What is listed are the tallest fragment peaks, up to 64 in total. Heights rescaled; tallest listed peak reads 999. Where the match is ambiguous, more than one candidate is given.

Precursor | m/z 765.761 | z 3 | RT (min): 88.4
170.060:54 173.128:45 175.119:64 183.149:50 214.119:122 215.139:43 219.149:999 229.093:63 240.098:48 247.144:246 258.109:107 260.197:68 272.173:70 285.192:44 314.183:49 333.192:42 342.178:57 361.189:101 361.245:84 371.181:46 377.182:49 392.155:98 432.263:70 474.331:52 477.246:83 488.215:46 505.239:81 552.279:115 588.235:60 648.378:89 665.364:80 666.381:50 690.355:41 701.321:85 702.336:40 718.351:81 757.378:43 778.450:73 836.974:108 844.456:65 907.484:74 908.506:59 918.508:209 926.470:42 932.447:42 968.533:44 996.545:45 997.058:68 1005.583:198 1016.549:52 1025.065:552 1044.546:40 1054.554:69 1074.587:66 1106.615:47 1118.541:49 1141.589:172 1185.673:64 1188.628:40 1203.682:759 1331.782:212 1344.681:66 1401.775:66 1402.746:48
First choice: FVGGVYGGNIKPTPFLC[+71.0371]LTLK
Confidence: fairly high, 90%
Competing matches: none in contention
Molecular formula: C109H171N25O27S | Bonds covered: 14 of 20 | From protein: Pre-mRNA-splicing factor 38A (PRPF38A, Q8NAV1) | Species: Homo sapiens | Residues the ladder does not order: G7-I10, P14-L16, L20-K21
Labelled peaks: 214.119 is internal VGG | 215.139 is internal LT | 219.149 is a2 | 229.093 is internal GGN | 247.144 is b2 | 260.197 is y2 | 333.192 is a4 | 342.178 is internal GGNI | 361.189 is b4 | 361.245 is y3 | 377.182 is internal GGVY | 392.155 is internal YGGN | 474.331 is y4 | 648.378 is y5 | 666.381 is y11^2 | 836.974 is y15^2 | 918.508 is y16^2 | 996.545 is y18^2 | 1005.583 is y8 | 1016.549 is y19-17^2 | 1025.065 is y19^2 | 1074.587 is y20^2 | 1106.615 is y9 | 1185.673 is y10-18 | 1203.682 is y10 | 1331.782 is y11

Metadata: Species of origin: Homo sapiens. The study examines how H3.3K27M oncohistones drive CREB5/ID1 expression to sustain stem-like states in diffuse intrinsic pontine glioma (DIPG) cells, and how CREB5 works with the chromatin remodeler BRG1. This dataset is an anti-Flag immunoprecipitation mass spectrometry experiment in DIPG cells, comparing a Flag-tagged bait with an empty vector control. Sample conditions: material: cells; extract: anti-Flag immunoprecipitation. Enzyme: trypsin. Recorded with HCD fragmentation (instrument: Q Exactive HF).